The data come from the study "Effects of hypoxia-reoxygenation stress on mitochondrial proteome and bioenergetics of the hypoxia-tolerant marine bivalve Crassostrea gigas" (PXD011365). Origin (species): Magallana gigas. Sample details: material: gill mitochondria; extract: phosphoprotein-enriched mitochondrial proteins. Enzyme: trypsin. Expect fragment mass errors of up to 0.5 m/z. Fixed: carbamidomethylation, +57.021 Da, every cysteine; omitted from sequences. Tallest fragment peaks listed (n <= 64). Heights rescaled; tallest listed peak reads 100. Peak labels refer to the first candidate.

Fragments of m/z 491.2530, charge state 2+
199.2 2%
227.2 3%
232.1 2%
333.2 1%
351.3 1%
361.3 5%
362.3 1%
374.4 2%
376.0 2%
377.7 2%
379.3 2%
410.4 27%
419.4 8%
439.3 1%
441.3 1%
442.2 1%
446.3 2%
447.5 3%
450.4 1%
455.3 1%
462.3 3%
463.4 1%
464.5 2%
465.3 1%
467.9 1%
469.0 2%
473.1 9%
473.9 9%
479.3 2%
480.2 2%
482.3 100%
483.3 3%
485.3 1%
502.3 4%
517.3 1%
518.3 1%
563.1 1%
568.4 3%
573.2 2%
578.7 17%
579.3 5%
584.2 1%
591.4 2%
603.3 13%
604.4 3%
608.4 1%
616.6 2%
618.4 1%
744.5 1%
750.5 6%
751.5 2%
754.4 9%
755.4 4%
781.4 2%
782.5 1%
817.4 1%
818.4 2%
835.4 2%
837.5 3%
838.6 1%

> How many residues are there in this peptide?
9 amino acid residues.

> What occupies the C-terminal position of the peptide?
The residue is lysine (K).

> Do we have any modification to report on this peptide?
No reportable modification.

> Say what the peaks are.
232.1 b3, 361.3 b4-H2O, 362.3 b4-H2O 13C, 374.4 y3, 410.4 y7-H2O++, 419.4 y7++, 462.3 b5-H2O, 480.2 b5, 482.3 precursor-H2O++, 502.3 y4, 603.3 y5, 604.4 y5 13C, 750.5 y6, 751.5 y6 13C, 835.4 b8, 837.5 y7, 838.6 y7 13C

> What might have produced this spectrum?
SGSFTQNIK, secure

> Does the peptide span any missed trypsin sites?
Missed cleavages: none.

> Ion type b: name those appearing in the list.
b3, b5 and b8.

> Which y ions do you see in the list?
y3, y4, y5, y6 and y7.

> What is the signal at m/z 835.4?
The ion b8 gives the peak at m/z 835.4; it corresponds to the first 8 residues (SGSFTQNI), charge 1+.